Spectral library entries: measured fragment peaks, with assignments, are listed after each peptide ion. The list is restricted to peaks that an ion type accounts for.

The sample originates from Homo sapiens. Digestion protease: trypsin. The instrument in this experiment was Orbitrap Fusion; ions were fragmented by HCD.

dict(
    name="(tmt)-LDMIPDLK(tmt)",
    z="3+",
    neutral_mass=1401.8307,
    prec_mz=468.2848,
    productMz=[104.0528, 185.0920, 213.0869, 230.1700, 315.2592, 326.1704, 342.2174, 343.2539, 351.2229, 376.2752, 458.2808, 489.3595, 561.3265, 586.3785, 589.3215, 604.3867, 674.4108, 683.4283, 701.4403, 702.4063, 914.4861],
    height=[7, 11, 22, 12, 2, 2, 3, 5, 25, 38, 95, 55, 16, 3, 100, 52, 15, 2, 50, 22, 5],
    ann=["Imm-M", "internal PD-CO", "internal PD", "intact tag", "a1", "internal IPD", "y4-H2O(2+)", "b1", "y4(2+)", "y1", "b2", "y2", "a3", "y3-H2O", "b3", "y3", "a4", "y4-H2O", "y4", "b4", "b6"]
)
Conf.: secure

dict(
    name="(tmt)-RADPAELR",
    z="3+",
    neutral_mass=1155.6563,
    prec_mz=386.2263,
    productMz=[102.0549, 112.0868, 141.1022, 158.0923, 169.0972, 175.1189, 193.6393, 201.0872, 229.1571, 230.1701, 271.1760, 286.6711, 288.2026, 293.1707, 298.1394, 335.1976, 370.7157, 399.2356, 411.2226, 417.2456, 435.2372, 440.2812, 457.3080, 471.2552, 488.2823, 555.3085, 567.3246, 568.3096, 572.3364, 585.3354],
    height=[2, 2, 3, 5, 6, 18, 12, 2, 4, 4, 5, 100, 23, 2, 12, 2, 3, 2, 2, 5, 4, 5, 2, 1, 7, 13, 1, 5, 3, 49],
    ann=["Imm-E", "Imm-R-NH3", "internal PA-CO", "y1-NH3", "internal PA", "y1", "b1(2+)", "internal AE", "b2(2+)", "intact tag", "y2-NH3", "b3(2+)", "y2", "y5(2+)", "internal PAE", "b4(2+)", "b5(2+)", "y3-H2O", "internal PAEL", "y3", "b6(2+)", "b2-NH3", "b2", "y4-NH3", "y4", "b3-NH3", "y5-H2O", "y5-NH3", "b3", "y5"]
)
Conf.: secure

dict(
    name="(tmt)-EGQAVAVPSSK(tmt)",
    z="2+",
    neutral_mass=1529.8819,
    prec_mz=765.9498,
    productMz=[230.1701, 331.2173, 359.2123, 376.2753, 647.3926, 686.4037, 714.3983, 746.4610, 756.9417, 757.4388, 785.4355, 817.4969, 856.5048, 884.5048, 1127.6268, 1155.6215, 1172.6820],
    height=[83, 27, 100, 80, 53, 7, 49, 36, 39, 89, 54, 36, 5, 40, 13, 38, 49],
    ann=["intact tag", "a1", "b1", "y1", "y4", "a5", "b5", "y5", "parent-H2O(2+)", "parent-NH3(2+)", "b6", "y6", "a7", "b7", "a10", "b10", "y10"]
)
Conf.: probable

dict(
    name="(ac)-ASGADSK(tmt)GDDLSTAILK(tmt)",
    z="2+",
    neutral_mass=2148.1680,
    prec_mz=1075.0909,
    productMz=[230.1701, 240.0975, 258.1086, 376.2754, 489.3598, 602.4444, 617.3475, 673.4814, 774.5281, 809.9927, 844.5035, 853.5094, 860.4700, 861.5604, 888.4630, 911.0238, 945.4844, 974.6456, 975.0526, 1018.5676, 1060.5090, 1066.0865, 1089.6724, 1175.5377, 1204.6985, 1261.7197, 1288.6196, 1357.6326, 1375.6550, 1458.6892, 1476.6960, 1519.7446, 1529.7301, 1547.7311, 1660.8235, 1773.9104],
    height=[57, 5, 6, 64, 51, 20, 5, 15, 13, 8, 5, 100, 8, 18, 25, 10, 7, 40, 10, 15, 34, 42, 26, 57, 7, 21, 15, 4, 9, 5, 7, 4, 5, 21, 25, 15],
    ann=["intact tag", "b3-H2O", "b3", "y1", "y2", "y3", "internal DSK(tmt)G", "y4", "y5", "y11(2+)", "y12-H2O(2+)", "y12(2+)", "a7", "y6", "b7", "y13(2+)", "b8", "y7", "y15(2+)", "y16(2+)", "b9", "parent-H2O(2+)", "y8", "b10", "y9", "y10", "b11", "b12-H2O", "b12", "b13-H2O", "b13", "a14", "b14-H2O", "b14", "b15", "b16"]
)
Conf.: secure

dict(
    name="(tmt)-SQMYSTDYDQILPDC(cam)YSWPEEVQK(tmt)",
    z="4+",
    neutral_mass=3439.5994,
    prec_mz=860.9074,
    productMz=[101.0707, 136.0756, 159.0916, 213.0870, 227.1024, 230.1702, 244.0929, 279.0974, 356.1446, 373.1169, 376.2756, 407.1563, 479.7740, 504.3343, 576.3032, 603.4034, 623.2130, 732.4479, 739.3663, 826.3965, 927.4454, 958.5419, 1042.4718, 1144.6178, 1231.6569, 1320.5597, 1448.6180, 1561.7014, 1674.7872],
    height=[7, 40, 20, 9, 11, 26, 8, 8, 10, 21, 64, 7, 17, 36, 17, 19, 11, 17, 35, 19, 15, 100, 53, 12, 12, 26, 23, 11, 13],
    ann=["Imm-Q", "Imm-Y", "Imm-W", "internal PD", "internal PE", "intact tag", "internal DQ", "internal DY", "internal PEE", "internal PDC(cam)", "y1", "internal YDQ", "y6(2+)", "y2", "b3", "y3", "internal PDC(cam)YS", "y4", "b4", "b5", "b6", "y6", "b7", "y7", "y8", "b9", "b10", "b11", "b12"]
)
Conf.: secure